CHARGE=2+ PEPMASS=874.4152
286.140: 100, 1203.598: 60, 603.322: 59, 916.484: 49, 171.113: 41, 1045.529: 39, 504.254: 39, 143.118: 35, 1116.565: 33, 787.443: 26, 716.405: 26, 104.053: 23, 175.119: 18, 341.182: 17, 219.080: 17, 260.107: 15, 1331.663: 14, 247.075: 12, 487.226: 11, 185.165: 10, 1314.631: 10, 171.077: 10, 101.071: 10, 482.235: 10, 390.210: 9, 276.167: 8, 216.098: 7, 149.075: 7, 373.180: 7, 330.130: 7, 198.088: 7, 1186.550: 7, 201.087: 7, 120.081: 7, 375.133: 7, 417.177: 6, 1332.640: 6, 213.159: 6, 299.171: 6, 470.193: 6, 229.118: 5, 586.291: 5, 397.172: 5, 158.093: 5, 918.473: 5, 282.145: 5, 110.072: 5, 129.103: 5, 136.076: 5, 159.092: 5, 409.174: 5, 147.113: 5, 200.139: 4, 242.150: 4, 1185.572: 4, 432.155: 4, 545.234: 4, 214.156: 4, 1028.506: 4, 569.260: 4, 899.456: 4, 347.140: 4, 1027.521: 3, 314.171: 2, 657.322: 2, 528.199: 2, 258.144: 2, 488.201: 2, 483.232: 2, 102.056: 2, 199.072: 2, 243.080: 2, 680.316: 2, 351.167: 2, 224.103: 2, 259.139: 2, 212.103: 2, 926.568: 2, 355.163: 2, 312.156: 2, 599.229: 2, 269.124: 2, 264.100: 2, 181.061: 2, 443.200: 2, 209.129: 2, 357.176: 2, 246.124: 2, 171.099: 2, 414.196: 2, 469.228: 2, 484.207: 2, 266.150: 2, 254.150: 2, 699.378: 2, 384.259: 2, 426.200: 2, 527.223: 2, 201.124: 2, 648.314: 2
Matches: no reliable match
Measured neutral mass: 1746.816 Da

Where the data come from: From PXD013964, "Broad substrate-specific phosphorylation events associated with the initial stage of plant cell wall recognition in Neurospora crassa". The sample material stems from Neurospora crassa. Conditions of this sample: strain: FGSC 2489; genotype: wild type; medium: Vogel's salts, pre-grown on 2% sucrose; treatment: D-galacturonic acid + L-rhamnose; dose: 1 mM each; time: 2 minute. Digestion was done with trypsin. Note that the instrument was Q Exactive.